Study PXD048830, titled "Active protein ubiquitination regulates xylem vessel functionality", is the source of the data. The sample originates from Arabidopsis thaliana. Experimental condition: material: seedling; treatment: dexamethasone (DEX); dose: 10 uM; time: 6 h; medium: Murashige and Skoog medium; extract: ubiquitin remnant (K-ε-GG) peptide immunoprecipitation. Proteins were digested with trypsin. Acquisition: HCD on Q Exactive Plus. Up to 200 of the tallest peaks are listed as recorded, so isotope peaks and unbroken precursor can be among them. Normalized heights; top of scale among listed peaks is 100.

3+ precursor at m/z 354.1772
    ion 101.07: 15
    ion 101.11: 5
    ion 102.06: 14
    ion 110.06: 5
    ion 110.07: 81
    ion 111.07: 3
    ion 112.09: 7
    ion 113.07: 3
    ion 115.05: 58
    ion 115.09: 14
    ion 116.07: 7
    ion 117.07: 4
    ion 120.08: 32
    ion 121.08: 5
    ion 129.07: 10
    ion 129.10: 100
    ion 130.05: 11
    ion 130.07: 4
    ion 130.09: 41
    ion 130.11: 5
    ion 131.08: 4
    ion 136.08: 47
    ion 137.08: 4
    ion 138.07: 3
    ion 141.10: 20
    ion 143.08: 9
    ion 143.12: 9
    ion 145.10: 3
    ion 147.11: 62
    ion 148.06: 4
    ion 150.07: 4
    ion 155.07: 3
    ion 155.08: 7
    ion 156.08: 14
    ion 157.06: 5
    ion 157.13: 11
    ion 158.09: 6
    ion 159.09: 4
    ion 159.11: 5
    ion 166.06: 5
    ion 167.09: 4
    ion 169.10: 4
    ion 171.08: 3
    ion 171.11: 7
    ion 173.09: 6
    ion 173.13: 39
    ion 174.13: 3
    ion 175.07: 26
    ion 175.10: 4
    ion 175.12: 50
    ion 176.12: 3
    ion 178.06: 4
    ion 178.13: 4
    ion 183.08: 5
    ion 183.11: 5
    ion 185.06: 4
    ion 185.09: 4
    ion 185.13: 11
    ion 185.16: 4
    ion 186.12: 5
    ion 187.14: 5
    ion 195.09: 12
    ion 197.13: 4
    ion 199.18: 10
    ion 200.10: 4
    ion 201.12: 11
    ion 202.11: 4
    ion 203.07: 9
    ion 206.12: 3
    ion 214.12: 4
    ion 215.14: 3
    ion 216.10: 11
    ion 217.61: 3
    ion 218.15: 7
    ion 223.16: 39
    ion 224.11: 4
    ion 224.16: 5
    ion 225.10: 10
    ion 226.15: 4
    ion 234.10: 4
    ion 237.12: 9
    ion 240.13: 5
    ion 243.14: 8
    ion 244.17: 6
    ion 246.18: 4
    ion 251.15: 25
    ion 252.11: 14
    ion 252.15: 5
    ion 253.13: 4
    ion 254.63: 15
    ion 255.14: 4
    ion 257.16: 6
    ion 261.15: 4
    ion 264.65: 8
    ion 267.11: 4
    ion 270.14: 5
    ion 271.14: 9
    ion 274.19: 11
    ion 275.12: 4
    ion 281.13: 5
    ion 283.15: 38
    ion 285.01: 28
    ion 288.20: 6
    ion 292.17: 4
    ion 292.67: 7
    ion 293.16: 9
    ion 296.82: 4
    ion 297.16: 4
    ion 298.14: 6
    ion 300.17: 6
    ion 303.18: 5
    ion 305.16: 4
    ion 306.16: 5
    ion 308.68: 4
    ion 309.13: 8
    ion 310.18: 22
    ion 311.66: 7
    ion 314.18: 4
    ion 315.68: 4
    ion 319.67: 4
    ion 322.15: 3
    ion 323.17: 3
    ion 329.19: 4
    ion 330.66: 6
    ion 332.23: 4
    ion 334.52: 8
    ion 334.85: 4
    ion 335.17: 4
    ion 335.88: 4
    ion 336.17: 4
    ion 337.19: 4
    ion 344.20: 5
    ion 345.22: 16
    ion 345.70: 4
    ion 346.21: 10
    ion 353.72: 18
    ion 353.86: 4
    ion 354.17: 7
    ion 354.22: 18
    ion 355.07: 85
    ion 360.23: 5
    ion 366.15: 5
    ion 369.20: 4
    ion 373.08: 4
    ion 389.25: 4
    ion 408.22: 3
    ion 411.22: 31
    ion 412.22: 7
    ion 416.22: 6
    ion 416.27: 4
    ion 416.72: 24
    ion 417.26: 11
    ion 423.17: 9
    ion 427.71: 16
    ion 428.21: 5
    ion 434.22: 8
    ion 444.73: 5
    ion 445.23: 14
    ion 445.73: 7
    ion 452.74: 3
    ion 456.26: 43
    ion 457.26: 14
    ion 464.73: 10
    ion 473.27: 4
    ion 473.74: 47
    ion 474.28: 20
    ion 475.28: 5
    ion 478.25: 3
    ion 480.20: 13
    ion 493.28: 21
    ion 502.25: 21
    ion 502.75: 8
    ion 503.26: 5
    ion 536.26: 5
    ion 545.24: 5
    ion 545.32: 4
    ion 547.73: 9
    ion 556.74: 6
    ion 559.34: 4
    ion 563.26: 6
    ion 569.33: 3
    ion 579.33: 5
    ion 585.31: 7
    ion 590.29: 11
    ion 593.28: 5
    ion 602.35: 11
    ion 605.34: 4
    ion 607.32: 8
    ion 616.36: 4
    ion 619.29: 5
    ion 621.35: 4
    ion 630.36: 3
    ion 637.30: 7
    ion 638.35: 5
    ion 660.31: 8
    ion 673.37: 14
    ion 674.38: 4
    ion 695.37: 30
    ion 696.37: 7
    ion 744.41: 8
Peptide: GGGGHGGGITYK - secure, 99%
Mods: none; Molecular formula: C45H69N15O15; Calculated monoisotopic mass: 1059.5098 Da; Intensity explained: 32%; Protein match: NADH dehydrogenase [ubiquinone] 1 beta subcomplex subunit 2 (At1g76200, Q8LDK3); Location: 2-13; Protein's organism: Arabidopsis thaliana; Measured neutral mass: 1059.510 Da; Stretches of unproven order: G8-I9, T10-Y11
Peak assignments:
| m/z | ion |
|---|---|
| 101.11 | imm K |
| 110.07 | imm H |
| 111.07 | imm H M+1 |
| 115.05 | b2 |
| 129.10 | y1-H2O |
| 130.09 | y1-NH3 |
| 136.08 | imm Y |
| 137.08 | imm Y M+1 |
| 147.11 | y1 |
| 206.12 | y3^2+ |
| 252.11 | internal GGH |
| 292.17 | y2-H2O |
| 297.16 | y9^3+ |
| 309.13 | internal GGGH |
| 335.17 | y11^3+ |
| 366.15 | b5 |
| 411.22 | y3 |
| 412.22 | y3 M+1 |
| 416.72 | y8^2+ |
| 423.17 | b6 |
| 445.23 | y9^2+ |
| 445.73 | y9^2+ M+1 |
| 464.73 | y10-H2O^2+ |
| 473.74 | y10^2+ |
| 480.20 | b7 |
| 502.25 | y11^2+ |
| 502.75 | y11^2+ M+1 |
| 503.26 | y11^2+ M+2 |
| 638.35 | y6 |
| 695.37 | y7 |
| 696.37 | y7 M+1 |